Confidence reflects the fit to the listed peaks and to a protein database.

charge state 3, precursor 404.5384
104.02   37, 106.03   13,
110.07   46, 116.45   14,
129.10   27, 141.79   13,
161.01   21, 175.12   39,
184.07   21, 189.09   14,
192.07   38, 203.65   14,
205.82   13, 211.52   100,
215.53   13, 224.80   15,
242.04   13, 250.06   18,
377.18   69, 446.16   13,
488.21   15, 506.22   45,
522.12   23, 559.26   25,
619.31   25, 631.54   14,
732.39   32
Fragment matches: {"y1": 175.12, "y3": 377.18, "y3^2+": 189.09, "y4": 506.22, "y5": 619.31, "y6": 732.39, "y4-H2O": 488.21, "immonium H": 110.07}
Best match: NDLHLLESDR
Confidence: 99%
Runners-up: none
Modifications: none | Molecular formula: C50H82N16O19 | Monoisotopic mass: 1210.5942 Da | Share of listed intensity explained: 39% | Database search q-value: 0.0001 | Protein: Putative NAD(P)H nitroreductase YfkO (yfkO, O34475)

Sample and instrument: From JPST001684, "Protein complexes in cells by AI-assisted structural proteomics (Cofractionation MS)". Species of origin: Bacillus subtilis subsp. subtilis str. 168. Recorded for this sample: strain: 168. Proteolytic enzyme: trypsin. The instrument was Q Exactive.